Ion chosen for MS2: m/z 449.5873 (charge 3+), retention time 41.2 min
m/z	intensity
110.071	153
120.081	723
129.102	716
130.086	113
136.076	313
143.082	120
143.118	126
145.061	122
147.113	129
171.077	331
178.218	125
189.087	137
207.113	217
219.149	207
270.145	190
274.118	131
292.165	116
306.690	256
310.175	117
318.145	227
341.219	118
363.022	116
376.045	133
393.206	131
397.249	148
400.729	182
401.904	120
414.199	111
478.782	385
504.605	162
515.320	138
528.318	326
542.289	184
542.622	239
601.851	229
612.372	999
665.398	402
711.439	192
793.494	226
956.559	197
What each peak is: 147.11 -> y1; 310.18 -> y2; 665.40 -> y6; 793.49 -> y7; 397.25 -> y7++; 956.56 -> y8; 478.78 -> y8++; 528.32 -> y9++; 601.85 -> y10++; 145.06 -> b2; 129.10 -> y1-H2O; 130.09 -> y1-NH3; 292.17 -> y2-H2O; 274.12 -> b3-H2O; 120.08 -> Imm-F; 136.08 -> Imm-Y
First choice: GSFVYKGGKIYK - near certain, 99%
Modified residues: none | Formula: C65H99N15O16 | Explained intensity: 47% | Cleavages seen: 7 of 11

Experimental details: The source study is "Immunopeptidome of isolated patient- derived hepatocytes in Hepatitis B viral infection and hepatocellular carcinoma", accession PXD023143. This sample is of Homo sapiens origin. Recorded for this sample: extract: HLA-I bound peptides (immunoprecipitation). Digestion: none; peptides measured without protease treatment. The mass spectrometer used was Orbitrap Fusion Lumos, with HCD as the fragmentation method.